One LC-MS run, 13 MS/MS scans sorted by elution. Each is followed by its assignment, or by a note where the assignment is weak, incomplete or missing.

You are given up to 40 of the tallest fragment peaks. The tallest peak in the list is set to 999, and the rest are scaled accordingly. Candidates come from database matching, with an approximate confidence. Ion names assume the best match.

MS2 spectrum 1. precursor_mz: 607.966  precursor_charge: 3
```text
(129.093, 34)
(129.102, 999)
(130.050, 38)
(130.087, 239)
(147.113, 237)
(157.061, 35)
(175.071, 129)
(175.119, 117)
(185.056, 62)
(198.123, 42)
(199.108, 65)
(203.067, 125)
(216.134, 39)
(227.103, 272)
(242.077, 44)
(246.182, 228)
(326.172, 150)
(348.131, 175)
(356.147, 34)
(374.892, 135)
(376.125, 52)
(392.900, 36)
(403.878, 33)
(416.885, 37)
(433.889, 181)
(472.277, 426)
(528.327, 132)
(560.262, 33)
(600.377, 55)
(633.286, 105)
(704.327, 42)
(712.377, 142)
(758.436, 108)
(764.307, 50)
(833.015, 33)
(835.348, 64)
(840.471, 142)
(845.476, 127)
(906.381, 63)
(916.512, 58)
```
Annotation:
ion	m/z
y1	147.113
y2	246.182
y4	472.277
y5	600.377
y7	758.436
y8	845.476
y9	916.512
b2	203.067
b8	764.307
b9	835.348
b10	906.381
y1-H2O	129.102
y1-NH3	130.087
b2-H2O	185.056
b3-H2O	242.077
a2	175.071
int PEV	326.172
Assignment: DSGSSKSDAAASSAKPEVK, probability 99%
Chemical formula: C73H124N22O32; From protein: Methionine--tRNA ligase (metG, Q73NT9); Position in protein: 597-615; Neutral mass: 1820.876 Da

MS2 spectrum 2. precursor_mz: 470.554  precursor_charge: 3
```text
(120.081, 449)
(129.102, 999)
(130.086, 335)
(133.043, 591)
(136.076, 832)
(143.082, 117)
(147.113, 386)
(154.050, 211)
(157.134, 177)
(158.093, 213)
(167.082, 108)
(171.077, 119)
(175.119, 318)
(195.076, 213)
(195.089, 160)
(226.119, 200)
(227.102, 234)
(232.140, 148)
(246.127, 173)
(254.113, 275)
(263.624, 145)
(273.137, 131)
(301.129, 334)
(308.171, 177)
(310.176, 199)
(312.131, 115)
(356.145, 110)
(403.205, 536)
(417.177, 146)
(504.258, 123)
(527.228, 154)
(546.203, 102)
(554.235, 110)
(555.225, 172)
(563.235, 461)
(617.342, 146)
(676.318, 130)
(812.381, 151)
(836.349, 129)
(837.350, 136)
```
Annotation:
ion	m/z
y1	147.113
y2	310.176
y4	504.258
y5	617.342
y1-H2O	129.102
y1-NH3	130.086
b2-CH4SO	171.077
int LGH	308.171
Imm-Y	136.076
Assignment: SM[Oxidation]GNTNTALGHYK, probability 85%
Chemical formula: C58H92N18O21S; From protein: TPR domain protein (TDE_0043, Q73RP2); Position in protein: 320-332; Neutral mass: 1408.640 Da

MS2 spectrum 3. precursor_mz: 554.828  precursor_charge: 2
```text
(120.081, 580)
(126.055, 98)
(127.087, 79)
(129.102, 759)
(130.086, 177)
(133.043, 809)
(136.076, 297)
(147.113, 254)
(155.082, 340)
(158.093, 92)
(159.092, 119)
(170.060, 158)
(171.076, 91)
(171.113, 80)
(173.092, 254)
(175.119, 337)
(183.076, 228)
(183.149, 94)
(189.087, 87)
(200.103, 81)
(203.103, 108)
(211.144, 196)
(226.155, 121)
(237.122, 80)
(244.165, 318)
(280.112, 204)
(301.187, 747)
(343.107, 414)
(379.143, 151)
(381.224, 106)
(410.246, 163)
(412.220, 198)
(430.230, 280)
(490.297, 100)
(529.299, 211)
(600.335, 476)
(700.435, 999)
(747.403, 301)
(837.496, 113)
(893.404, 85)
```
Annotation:
ion	m/z
y1	175.119
y4	490.297
y6	700.435
y7	837.496
y1-NH3	158.093
y7-H2O++	410.246
a3	244.165
Assignment: TGIHPLITTR, probability 85%
Chemical formula: C49H85N15O14; From protein: Leucine--tRNA ligase (leuS, Q73K81); Position in protein: 95-104; Neutral mass: 1107.641 Da
Likely interfering peptide: EAC[Carbamidomethyl]FAVEGPK/2 at m/z 554.26, with y1 147.113, y3 301.187, y4 430.230, y5 529.299, y6 600.335, y7 747.403

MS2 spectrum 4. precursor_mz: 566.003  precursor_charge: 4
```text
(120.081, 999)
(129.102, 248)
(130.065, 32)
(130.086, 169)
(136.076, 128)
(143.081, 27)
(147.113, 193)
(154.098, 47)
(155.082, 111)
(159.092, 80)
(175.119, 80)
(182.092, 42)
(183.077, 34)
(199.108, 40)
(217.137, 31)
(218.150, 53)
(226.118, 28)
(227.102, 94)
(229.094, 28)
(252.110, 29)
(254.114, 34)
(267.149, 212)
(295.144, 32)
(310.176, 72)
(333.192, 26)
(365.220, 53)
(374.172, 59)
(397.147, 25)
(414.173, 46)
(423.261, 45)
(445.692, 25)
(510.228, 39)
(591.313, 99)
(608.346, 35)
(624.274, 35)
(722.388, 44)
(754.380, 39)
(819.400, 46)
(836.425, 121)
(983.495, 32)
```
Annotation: none
Assignment: unidentified
Neutral mass: 2259.983 Da

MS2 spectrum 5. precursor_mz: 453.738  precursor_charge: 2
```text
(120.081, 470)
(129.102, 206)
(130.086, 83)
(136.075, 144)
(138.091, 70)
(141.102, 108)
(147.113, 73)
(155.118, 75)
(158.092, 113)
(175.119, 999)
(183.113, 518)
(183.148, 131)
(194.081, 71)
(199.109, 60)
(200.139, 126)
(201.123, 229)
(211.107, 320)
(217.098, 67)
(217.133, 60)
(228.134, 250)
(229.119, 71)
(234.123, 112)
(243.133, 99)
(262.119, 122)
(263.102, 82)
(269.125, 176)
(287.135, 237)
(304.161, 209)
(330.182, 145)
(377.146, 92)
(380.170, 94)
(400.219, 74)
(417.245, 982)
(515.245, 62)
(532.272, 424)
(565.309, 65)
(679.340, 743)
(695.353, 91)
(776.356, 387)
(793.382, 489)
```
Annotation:
ion	m/z
y1	175.119
y2	304.161
y3	417.245
y4	532.272
y5	679.340
y6	793.382
b2	228.134
y1-NH3	158.092
y2-NH3	287.135
y3-NH3	400.219
y4-NH3	515.245
y6-NH3	776.356
b2-NH3	211.107
a2	200.139
int DI-CO	201.123
int DI	229.119
int NF-CO	234.123
int IE	243.133
int NF	262.119
int FD	263.102
int NFD	377.146
Imm-F	120.081
Assignment: LNFDIER, probability 98%
Chemical formula: C40H63N11O13; From protein: Large ribosomal subunit protein bL9 (rplI, Q73M35); Position in protein: 105-111; Neutral mass: 905.461 Da

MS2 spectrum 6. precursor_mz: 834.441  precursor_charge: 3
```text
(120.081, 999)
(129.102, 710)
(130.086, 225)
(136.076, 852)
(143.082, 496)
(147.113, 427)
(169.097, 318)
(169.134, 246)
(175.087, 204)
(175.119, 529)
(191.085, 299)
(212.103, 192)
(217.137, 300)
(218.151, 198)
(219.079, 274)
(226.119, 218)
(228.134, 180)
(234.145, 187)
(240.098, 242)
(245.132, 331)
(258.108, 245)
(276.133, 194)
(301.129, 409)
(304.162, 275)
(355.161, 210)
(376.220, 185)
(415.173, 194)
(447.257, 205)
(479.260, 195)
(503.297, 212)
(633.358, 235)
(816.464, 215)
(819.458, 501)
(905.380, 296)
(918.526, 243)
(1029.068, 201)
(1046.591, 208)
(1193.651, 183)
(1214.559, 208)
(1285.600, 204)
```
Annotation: none
Assignment: unidentified
Neutral mass: 2500.301 Da

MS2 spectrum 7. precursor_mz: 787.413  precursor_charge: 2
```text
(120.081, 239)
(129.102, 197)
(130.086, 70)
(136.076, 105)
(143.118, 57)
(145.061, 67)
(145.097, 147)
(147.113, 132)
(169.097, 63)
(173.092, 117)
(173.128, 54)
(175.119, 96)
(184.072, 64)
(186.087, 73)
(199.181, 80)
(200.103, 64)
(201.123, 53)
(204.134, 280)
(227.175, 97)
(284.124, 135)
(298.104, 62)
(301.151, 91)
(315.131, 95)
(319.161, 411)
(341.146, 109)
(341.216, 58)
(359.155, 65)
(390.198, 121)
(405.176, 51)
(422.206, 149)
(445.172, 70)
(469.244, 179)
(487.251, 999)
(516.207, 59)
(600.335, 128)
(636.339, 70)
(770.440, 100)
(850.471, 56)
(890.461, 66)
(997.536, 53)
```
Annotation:
ion	m/z
y1	147.113
y2	204.134
y3	319.161
y4	390.198
y5	487.251
y6	600.335
y8	770.440
b2	173.092
b3	301.151
y1-H2O	129.102
y1-NH3	130.086
y5-H2O	469.244
b3-NH3	284.124
b4-NH3	341.146
a2	145.097
int PA	169.097
int QG	186.087
int II-CO	199.181
int AQ	200.103
int II	227.175
int QGE	315.131
int AVGI	341.216
int GEFA	405.176
Imm-F	120.081
Assignment: TAQGEFAVGIIPADGK, probability 99%
Chemical formula: C70H112N18O23; From protein: ABC transporter, periplasmic substrate-binding protein (TDE_0386, Q73QQ7); Position in protein: 215-230; Neutral mass: 1572.811 Da
Likely interfering peptide: GSGSGTEFTLTISGMK/2 at m/z 786.88, with b2 145.061, y4 422.206, y6 636.339, y8 850.471, y9 997.536

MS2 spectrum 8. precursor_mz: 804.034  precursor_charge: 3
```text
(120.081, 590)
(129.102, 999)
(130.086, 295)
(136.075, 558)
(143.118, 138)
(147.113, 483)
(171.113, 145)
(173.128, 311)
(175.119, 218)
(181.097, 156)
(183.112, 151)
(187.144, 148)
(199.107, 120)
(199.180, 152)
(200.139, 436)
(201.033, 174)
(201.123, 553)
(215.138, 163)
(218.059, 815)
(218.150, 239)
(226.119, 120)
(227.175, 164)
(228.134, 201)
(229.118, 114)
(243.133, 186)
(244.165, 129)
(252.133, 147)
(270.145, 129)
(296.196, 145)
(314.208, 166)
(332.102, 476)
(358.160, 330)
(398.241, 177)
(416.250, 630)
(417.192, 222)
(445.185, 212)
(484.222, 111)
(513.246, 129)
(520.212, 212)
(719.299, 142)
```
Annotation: none
Assignment: not identified
Neutral mass: 2409.080 Da

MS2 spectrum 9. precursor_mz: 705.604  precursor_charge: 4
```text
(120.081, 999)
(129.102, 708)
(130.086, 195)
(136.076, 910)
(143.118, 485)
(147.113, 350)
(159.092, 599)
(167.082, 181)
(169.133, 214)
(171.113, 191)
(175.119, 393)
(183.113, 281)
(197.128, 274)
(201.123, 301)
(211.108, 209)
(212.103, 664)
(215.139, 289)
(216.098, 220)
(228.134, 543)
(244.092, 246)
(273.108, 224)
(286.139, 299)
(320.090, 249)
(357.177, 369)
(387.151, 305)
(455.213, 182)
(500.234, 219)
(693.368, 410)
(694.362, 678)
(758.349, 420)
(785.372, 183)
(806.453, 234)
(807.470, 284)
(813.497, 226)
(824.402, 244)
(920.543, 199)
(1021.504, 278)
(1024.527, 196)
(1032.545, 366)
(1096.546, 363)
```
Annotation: none
Assignment: no reliable match
Neutral mass: 2818.387 Da

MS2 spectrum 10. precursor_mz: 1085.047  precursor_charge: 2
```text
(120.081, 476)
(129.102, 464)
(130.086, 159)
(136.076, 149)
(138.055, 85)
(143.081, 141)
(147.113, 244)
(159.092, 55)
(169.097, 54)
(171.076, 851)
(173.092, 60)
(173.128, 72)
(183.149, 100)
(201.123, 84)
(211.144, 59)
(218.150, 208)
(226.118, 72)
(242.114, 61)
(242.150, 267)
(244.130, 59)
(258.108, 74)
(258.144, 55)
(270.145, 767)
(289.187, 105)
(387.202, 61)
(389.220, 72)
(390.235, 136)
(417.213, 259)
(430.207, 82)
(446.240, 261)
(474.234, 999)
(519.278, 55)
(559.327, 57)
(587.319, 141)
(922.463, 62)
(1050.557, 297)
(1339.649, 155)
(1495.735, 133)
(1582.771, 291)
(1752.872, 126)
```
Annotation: none
Assignment: unassigned
Neutral mass: 2168.079 Da

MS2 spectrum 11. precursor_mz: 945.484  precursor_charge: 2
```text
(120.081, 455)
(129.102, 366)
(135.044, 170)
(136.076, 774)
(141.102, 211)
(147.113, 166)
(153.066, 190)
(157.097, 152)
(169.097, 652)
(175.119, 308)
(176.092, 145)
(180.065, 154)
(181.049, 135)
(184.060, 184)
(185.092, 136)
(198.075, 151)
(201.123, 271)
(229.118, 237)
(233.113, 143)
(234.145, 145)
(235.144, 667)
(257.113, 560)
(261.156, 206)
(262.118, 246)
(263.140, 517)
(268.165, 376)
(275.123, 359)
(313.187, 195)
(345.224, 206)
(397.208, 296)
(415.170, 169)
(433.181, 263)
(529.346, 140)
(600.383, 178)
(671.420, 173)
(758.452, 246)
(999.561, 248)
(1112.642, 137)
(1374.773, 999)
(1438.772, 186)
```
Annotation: none
Assignment: not identified
Neutral mass: 1888.953 Da

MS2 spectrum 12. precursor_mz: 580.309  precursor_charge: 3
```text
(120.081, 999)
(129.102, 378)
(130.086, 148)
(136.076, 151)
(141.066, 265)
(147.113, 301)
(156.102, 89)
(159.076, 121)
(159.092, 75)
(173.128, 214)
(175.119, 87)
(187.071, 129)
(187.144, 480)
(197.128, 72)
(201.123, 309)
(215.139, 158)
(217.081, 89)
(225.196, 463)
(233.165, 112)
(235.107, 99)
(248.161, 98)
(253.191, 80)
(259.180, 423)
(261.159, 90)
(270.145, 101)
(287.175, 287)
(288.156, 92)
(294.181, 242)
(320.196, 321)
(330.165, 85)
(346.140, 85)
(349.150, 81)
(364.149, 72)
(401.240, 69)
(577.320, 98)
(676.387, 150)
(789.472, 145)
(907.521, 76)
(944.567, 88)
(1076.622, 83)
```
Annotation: none
Assignment: no peptide assigned
Neutral mass: 1737.905 Da

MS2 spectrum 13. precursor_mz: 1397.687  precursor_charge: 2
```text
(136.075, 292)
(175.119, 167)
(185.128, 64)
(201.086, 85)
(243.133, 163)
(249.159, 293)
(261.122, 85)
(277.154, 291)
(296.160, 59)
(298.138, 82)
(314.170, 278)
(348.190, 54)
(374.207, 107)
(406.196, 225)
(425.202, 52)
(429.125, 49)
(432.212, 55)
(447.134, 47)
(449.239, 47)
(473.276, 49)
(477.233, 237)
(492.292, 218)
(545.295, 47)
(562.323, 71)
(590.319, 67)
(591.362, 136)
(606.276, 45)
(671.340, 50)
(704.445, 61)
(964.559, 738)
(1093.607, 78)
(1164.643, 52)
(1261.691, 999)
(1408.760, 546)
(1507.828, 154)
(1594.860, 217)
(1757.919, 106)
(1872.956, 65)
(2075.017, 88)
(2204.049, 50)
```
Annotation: none
Assignment: unassigned
Neutral mass: 2793.359 Da

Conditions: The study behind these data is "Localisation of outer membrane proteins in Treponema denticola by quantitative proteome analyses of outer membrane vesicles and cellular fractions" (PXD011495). The sample analysed here came from Treponema denticola ATCC 35405. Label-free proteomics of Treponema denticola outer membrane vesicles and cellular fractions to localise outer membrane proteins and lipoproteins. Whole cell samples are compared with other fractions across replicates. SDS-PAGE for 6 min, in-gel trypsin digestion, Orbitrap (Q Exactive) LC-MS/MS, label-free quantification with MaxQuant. Sample conditions: strain: ATCC 35405. enzyme=trypsin. Spectrometer: Q Exactive.